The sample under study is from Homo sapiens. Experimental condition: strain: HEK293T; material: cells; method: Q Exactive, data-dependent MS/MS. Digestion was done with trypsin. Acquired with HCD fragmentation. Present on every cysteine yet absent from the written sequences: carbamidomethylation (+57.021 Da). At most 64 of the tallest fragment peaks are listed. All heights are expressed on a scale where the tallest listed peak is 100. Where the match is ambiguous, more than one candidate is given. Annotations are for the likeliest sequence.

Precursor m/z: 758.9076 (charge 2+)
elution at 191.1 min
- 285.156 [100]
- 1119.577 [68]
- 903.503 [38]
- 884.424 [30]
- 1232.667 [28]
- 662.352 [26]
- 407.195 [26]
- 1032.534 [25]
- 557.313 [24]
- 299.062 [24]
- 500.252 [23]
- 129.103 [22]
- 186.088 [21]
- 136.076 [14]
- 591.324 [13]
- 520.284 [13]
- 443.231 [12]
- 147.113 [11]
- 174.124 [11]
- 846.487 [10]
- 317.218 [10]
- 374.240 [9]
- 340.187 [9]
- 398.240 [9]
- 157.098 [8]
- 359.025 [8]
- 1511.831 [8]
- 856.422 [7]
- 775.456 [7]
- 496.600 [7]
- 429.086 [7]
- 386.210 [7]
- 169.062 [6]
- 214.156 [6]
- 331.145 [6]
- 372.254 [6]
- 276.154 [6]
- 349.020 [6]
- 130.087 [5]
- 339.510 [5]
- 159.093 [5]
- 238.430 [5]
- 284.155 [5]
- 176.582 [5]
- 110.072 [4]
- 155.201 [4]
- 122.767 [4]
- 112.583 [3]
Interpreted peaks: {"285.156": "b3", "1119.577": "y11", "903.503": "y9", "1232.667": "y12", "662.352": "y6", "407.195": "y3", "1032.534": "y10", "129.103": "a2", "186.088": "internal GQ", "591.324": "y5", "520.284": "y4", "147.113": "y1", "846.487": "y8", "398.240": "b4", "157.098": "b2", "276.154": "y2", "130.087": "y1-17"}
Peptide matches:
#1 VGQLSEGAIAAIMQ(+0.98)K (confident)
Mods: deamidation on Q14; Formula: C65H113N17O22S; Monoisotopic mass: 1515.7967 Da; Error: +2.6 ppm; Bonds covered: 12 of 14; Protein match: Replication protein A 70 kDa DNA-binding subunit (RPA1, P27694); Residues: 2-16; Protein's organism: Homo sapiens; Observed mass: 1515.801 Da